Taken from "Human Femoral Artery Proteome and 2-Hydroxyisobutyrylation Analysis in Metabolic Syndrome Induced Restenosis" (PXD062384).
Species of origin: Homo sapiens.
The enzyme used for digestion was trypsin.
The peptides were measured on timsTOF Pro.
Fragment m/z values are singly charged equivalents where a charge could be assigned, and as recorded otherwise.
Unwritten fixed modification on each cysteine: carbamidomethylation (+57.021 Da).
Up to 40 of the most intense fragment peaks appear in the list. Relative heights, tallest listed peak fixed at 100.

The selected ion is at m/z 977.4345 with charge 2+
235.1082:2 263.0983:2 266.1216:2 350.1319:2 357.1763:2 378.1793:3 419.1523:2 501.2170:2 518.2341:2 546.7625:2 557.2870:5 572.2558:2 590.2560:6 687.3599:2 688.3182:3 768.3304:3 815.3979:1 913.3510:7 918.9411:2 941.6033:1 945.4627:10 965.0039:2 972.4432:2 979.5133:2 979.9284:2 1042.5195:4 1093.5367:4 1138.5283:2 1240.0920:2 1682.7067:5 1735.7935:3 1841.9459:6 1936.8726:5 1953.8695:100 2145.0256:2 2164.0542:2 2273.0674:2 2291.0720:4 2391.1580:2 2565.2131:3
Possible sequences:
1. [Delta:H(2)C(2)]-FVFHQEQVYCPDCAK, probability 0.40
Ion assignments: 378.1793 y_3 | 557.2870 b_4 | 572.2558 y_5-H2O | 590.2560 y_5 | 913.3510 y_7 | 1953.8695 precursor